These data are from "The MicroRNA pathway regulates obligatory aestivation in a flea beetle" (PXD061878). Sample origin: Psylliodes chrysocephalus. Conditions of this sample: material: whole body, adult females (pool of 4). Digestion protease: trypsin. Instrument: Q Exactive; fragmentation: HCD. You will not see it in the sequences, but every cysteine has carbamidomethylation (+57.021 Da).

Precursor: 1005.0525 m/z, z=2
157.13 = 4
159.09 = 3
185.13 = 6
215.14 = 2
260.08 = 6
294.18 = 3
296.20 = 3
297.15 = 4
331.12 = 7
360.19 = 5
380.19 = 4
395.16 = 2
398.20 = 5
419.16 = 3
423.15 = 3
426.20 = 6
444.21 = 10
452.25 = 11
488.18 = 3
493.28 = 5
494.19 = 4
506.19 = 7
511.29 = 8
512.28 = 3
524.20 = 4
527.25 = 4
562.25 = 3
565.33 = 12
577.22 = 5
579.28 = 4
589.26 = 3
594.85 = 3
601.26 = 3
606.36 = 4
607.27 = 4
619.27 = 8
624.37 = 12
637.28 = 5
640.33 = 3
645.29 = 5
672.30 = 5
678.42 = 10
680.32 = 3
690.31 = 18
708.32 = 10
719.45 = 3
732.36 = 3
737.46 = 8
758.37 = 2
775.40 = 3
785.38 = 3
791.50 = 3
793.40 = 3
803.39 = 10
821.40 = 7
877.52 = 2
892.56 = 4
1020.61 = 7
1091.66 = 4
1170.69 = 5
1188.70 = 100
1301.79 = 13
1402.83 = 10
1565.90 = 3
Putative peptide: LASGDYTLPAGATIIIGTFK
Posterior probability: 0.99
Elemental formula: C93H149N21O28; Error: +1.2 ppm; Intensity explained: 70%; Bond coverage: 13 of 19; Residues whose order the peaks leave open: L1-A2, S3-D5, G11-A12, G17-T18, F19-K20
Explained peaks: y2 294.18, y4 452.25, y5 565.33, y6 678.42, y7 791.50, y8 892.56, y10 1020.61, y11 1091.66, y12 1188.70, y12++ 594.85, y13 1301.79, y14 1402.83, y15 1565.90, b2 185.13, b5 444.21, b6 607.27, b7 708.32, b8 821.40, y12-H2O 1170.69, b5-H2O 426.20, b6-H2O 589.26, b7-H2O 690.31, b8-H2O 803.39, a2 157.13, a6 579.28, a7 680.32, a8 793.40, int. TL 215.14, int. PAGA 297.15, int. ASGD 331.12, int. PAGAT 398.20, int. SGDY 423.15, int. PAGATI 511.29